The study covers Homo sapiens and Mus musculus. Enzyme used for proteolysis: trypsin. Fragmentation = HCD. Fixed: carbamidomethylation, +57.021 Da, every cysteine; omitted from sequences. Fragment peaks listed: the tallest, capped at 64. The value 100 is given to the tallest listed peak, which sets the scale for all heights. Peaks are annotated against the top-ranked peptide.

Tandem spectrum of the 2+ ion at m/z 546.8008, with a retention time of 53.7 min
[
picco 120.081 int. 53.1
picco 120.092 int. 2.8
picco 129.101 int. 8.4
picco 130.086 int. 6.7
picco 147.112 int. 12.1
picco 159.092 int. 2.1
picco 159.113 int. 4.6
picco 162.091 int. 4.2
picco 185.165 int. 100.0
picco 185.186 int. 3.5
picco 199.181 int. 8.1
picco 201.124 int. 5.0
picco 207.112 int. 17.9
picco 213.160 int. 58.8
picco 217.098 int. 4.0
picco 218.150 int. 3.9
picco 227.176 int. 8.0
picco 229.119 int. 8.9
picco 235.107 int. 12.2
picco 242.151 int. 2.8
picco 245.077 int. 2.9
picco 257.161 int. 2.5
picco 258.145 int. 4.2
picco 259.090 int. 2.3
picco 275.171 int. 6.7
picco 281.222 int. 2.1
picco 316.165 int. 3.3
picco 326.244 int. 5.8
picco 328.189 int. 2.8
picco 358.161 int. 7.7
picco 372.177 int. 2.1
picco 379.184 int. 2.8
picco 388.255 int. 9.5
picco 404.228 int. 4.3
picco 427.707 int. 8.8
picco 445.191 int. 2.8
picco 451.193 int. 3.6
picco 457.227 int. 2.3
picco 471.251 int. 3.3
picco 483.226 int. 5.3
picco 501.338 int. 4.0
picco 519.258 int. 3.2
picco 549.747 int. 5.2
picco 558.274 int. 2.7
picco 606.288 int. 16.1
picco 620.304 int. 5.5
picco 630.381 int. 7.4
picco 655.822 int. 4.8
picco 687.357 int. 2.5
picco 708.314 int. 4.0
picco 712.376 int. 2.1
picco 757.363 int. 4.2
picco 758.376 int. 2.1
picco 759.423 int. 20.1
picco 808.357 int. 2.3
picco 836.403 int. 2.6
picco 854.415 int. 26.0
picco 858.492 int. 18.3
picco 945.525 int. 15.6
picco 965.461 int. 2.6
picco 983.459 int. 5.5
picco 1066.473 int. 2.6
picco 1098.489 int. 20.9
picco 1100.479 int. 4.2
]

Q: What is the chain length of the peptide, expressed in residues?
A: 9 residues.

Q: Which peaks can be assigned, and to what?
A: 120.08 -> F immonium, 129.10 -> y1-H2O, 130.09 -> y1-NH3, 147.11 -> y1, 207.11 -> a2, 217.10 -> b2-H2O, 235.11 -> b2, 257.16 -> y2-H2O, 258.15 -> y2-NH3, 275.17 -> y2, 316.17 -> b3-H2O, 358.16 -> int(VEE), 372.18 -> int(EEI), 388.26 -> y3, 445.19 -> int(SVEE), 501.34 -> y4, 630.38 -> y5, 759.42 -> y6, 858.49 -> y7, 945.53 -> y8

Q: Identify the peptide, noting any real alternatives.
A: FSVEEIIQK (prob. 0.99)
Probable second peptide in the scan: VLLVIDEPHTDWAK [z=3] - 213.16 -> b2, 218.15 -> y2, 326.24 -> b3, 404.23 -> y3, 519.26 -> y4, 620.30 -> y5, 757.36 -> y6, 854.42 -> y7, 983.46 -> y8, 1098.49 -> y9